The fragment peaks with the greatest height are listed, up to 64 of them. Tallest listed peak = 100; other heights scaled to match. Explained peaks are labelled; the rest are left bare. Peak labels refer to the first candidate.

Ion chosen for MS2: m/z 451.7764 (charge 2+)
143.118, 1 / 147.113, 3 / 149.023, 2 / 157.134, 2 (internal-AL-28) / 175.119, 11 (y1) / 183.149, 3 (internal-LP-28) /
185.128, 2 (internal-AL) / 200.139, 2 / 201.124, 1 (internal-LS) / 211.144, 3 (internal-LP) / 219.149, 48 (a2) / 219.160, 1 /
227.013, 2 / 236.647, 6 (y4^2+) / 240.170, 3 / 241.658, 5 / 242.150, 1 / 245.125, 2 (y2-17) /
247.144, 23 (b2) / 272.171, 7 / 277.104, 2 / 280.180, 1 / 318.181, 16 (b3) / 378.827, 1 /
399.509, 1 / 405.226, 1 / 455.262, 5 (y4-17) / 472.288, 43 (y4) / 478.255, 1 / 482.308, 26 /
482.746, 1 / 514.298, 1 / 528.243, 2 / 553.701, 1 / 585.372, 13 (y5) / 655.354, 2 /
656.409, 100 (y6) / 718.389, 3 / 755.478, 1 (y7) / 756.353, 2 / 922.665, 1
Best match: FVALPLSR
Confidence: firm, 99%
PTMs: none; Elemental formula: C43H71N11O10; Explained intensity: 79%; Bonds covered: 5 of 7; Organism: Mus musculus

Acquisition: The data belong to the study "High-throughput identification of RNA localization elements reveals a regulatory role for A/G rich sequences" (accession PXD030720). Source organism: Mus musculus. The sample: material: RNA pull-down eluate from differentiated neuronal cell lysate; extract: desthiobiotinylated RNA affinity purification. Enzyme used for proteolysis: trypsin. Instrument used: Q Exactive HF. Fragment peaks have been charge-reduced to 1+ wherever their charge could be determined.